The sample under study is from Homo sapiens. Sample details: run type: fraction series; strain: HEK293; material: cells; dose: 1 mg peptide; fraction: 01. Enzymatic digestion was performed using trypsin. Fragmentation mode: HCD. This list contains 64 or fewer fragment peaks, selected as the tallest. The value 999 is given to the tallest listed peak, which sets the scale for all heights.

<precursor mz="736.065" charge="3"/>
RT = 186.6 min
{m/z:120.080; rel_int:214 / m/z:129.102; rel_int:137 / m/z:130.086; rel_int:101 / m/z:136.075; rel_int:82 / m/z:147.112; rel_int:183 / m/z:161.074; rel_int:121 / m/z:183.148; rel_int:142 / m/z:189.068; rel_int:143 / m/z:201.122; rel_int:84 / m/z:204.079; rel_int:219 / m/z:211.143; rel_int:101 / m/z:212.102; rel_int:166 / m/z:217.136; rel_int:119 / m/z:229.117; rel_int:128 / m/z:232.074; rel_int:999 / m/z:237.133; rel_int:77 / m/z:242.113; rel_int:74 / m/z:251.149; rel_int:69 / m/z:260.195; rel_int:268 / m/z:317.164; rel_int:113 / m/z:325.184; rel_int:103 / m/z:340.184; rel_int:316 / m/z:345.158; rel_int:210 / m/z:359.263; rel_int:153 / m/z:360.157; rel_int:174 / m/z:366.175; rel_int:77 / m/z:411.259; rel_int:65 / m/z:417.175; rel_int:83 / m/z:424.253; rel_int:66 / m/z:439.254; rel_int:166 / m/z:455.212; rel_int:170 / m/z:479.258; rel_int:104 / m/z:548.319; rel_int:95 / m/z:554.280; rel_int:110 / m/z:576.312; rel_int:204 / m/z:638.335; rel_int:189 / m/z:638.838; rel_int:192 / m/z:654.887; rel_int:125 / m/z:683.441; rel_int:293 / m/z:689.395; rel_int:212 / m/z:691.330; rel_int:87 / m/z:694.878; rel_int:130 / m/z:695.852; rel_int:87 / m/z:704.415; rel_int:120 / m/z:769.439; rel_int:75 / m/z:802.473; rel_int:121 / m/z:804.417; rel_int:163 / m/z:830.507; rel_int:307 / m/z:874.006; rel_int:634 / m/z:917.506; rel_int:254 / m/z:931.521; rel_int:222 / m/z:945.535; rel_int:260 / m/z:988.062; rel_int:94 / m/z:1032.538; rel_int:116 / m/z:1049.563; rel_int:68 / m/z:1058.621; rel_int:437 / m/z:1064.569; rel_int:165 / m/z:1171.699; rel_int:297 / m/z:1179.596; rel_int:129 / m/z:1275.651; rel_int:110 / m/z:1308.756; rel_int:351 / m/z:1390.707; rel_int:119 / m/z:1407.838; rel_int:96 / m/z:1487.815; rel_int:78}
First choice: [Carbamyl]-GMLDPLEVHLLDFPNIVIK - very high
Calculated mass: 2205.1868 Da; Cleavages seen: 13 of 18; Protein: Pre-mRNA-processing-splicing factor 8 (PRPF8, Q6P2Q9)
Assignments: imm(F) = 120.080, y1-H2O = 129.102, y1-NH3 = 130.086, y1 = 147.112, internal PL-CO = 183.148, internal LD-CO = 201.122, a2 = 204.079, internal PL = 211.143, internal PN = 212.102, internal LD = 229.117, b2 = 232.074, internal VH = 237.133, internal HL = 251.149, y2 = 260.195, a3 = 317.164, internal PNI = 325.184, internal PLE = 340.184, b3 = 345.158, y3 = 359.263, internal MLD = 360.157, internal EVH = 366.175, internal PNIV = 424.253, internal LDPL = 439.254, internal DPLE = 455.212, internal LEVH = 479.258, internal PLEVH = 576.312, y11++ = 654.887, y6 = 683.441, internal PLEVHL = 689.395, y12++ = 704.415, y7 = 830.507, y15++ = 874.006, y16++ = 931.521, y8 = 945.535, y17++ = 988.062, y9 = 1058.621, y10 = 1171.699, y11 = 1308.756, y12 = 1407.838